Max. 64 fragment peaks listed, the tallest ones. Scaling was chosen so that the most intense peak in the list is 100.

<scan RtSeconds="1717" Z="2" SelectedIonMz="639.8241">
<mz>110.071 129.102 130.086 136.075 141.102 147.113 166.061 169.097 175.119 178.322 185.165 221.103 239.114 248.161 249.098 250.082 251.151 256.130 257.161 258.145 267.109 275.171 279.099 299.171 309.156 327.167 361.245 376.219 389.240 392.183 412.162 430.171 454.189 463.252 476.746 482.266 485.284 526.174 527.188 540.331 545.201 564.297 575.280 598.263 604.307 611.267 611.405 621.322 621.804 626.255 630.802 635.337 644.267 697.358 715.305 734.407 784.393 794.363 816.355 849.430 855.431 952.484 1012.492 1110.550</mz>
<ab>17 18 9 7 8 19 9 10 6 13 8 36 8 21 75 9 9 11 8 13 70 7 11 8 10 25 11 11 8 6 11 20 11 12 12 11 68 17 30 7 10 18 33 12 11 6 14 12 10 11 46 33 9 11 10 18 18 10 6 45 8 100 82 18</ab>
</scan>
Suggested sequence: APGTPASPDPNVR
Assignment confidence: 99%
Modified residues: none
Formula: C54H87N17O19
Calculated mass: 1277.6364 Da
Bonds covered: 8 of 12
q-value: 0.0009
Measured neutral mass: 1277.634 Da
Stretches of unproven order: G3-T4, P8-D9, P10-V12
Annotation: y1+ 175.12 | y4+ 485.28 | y6+ 697.36 | y7+ 784.39 | y8+ 855.43 | y9+ 952.48 | y9++ 476.75 | y11+ 1110.55 | y12++ 604.31 | b2+ 169.10 | b4+ 327.17 | b9+ 794.36 | y2-NH3+ 257.16 | b4-H2O+ 309.16 | a2+ 141.10 | a4+ 299.17 | PGT internal 256.13

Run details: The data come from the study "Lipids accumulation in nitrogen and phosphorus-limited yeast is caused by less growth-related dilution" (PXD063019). The study covers Yarrowia lipolytica and Rhodotorula toruloides. Sample conditions: strain: IFO0880; material: cells; method: label-free data-dependent acquisition, Orbitrap Fusion Lumos. The proteins had been digested by trypsin. The data were collected using HCD fragmentation.